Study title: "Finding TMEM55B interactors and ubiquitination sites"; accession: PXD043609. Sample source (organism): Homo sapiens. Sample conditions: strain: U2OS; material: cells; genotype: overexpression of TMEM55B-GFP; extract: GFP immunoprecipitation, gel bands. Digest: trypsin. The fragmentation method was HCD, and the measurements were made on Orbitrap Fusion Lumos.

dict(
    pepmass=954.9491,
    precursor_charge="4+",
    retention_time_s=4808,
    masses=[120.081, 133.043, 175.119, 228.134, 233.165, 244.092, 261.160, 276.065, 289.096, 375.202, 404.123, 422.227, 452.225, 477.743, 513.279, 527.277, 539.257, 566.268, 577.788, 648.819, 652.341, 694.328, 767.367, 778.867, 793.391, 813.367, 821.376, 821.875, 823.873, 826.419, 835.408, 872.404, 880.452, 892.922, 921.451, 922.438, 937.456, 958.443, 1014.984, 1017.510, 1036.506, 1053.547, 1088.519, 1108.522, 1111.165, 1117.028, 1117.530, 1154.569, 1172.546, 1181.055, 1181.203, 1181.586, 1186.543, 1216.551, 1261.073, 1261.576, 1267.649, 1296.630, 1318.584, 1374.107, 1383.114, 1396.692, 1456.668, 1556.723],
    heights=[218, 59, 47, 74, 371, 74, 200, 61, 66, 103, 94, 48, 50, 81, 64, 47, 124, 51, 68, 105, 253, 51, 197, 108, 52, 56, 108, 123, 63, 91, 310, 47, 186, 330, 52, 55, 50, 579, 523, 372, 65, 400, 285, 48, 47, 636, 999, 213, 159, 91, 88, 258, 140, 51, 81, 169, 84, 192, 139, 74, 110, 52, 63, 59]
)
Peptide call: FLNLSHNQVQDC(cam)QGFLMDLC(cam)ELHHLDISYNR (confidence 99%)
Formula: C165H250N48O51S3
Precursor error: +1.7 ppm
Taxon: Homo sapiens
Observed mass: 3815.767 Da
Residues the ladder does not order: F1-L2, L4-N7, Y29-N30
Assignments: 120.081 = imm. F | 133.043 = imm. C(cam) | 175.119 = y1+ | 228.134 = int(LN) | 233.165 = a2+ | 244.092 = int(QD) | 261.160 = b2+ | 276.065 = int(DC(cam)) | 289.096 = int(C(cam)Q) | 375.202 = b3+ | 404.123 = int(QDC(cam)) | 452.225 = y3+ | 477.743 = b8++ | 527.277 = b9++ | 539.257 = y4+ | 577.788 = y9++ | 648.819 = b11++ | 652.341 = y5+ | 767.367 = y6+ | 778.867 = y12++ | 821.376 = b14++ | 821.875 = b14++ 13C | 826.419 = b7+ | 835.408 = y13++ | 880.452 = y7+ | 892.922 = y14++ | 937.456 = b8-NH3+ | 958.443 = y15++ | 1014.984 = y16++ | 1017.510 = y8+ | 1053.547 = b9+ | 1088.519 = y17++ | 1108.522 = y18-NH3++ | 1117.028 = y18++ | 1117.530 = y18++ 13C | 1154.569 = y9+ | 1172.546 = y19-NH3++ | 1181.055 = y19++ | 1261.073 = y20++ | 1261.576 = y20++ 13C | 1267.649 = y10+ | 1296.630 = b11+ | 1318.584 = y21++ | 1374.107 = y22-NH3++ | 1396.692 = y11+ | 1456.668 = b12+ | 1556.723 = y12+